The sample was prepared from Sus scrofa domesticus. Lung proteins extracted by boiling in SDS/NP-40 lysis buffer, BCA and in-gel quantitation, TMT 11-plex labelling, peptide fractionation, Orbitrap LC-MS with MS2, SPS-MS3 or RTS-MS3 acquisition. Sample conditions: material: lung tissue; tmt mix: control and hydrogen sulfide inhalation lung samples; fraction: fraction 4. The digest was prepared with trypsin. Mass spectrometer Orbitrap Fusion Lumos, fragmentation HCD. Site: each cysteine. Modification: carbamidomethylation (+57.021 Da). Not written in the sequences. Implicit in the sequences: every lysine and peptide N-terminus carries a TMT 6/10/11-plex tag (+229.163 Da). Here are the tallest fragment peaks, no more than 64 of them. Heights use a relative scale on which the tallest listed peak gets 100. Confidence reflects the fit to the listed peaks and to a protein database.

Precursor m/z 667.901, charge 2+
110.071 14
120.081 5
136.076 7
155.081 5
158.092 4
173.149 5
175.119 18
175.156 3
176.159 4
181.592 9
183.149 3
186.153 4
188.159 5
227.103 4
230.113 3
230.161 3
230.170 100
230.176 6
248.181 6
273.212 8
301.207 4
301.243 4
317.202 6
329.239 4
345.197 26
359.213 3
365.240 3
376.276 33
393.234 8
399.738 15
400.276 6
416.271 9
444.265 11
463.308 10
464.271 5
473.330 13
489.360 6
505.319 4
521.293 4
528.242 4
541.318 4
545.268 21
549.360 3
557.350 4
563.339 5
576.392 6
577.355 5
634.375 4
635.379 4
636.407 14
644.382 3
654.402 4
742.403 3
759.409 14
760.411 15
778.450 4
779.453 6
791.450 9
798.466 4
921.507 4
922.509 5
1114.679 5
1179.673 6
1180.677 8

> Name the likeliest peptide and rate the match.
DVISDISK
Conf.: 99%

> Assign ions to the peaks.
mz,ion
376.276,y1
463.308,y2
576.392,y3
778.450,y5
345.197,b1
444.265,b2
557.350,b3
644.382,b4
759.409,b5
317.202,a1
416.271,a2
230.170,intact tag

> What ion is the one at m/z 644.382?
m/z 644.382 represents b4, namely the first 4 residues (DVIS), charge 1+.

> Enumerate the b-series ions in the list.
b1, b2, b3, b4 and b5.

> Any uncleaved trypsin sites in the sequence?
There are none.